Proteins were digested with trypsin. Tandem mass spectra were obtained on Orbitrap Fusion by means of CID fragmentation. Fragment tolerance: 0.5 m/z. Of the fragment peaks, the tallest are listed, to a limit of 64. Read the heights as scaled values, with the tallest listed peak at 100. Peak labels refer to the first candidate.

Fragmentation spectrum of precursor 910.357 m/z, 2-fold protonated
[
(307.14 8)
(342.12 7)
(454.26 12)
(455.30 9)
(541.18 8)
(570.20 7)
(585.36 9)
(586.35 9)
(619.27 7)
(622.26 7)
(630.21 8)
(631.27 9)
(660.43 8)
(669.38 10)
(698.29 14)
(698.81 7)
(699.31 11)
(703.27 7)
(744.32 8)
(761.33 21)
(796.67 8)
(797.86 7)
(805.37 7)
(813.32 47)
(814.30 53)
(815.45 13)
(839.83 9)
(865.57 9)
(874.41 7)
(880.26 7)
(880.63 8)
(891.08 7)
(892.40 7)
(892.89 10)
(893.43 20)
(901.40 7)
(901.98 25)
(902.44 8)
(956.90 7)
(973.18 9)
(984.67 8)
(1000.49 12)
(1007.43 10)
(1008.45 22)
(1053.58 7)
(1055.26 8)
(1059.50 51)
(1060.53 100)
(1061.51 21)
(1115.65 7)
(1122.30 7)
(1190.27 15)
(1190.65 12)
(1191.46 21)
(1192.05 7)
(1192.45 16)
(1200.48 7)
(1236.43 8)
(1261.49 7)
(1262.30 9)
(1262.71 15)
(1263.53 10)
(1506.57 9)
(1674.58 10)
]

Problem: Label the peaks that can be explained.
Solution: y2 (307.14), y3 (454.26), y5 (698.29), y6 (813.32), y8 (1059.50), y9 (1190.65), y10 (1261.49), y10++ (631.27), b7 (630.21), b8 (761.33), b10 (1007.43), y10-H2O++ (622.26), b6-H2O (541.18), y12-H2O++ or b8-NH3 (744.32), precursor-H2O++ (901.40)

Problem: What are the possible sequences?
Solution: AAGDDEAMFVDEDFC[+57.0215]K, confident

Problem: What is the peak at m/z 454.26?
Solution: The identity of the m/z 454.26 peak is y3: the last 3 residues (FCK), charge 1+.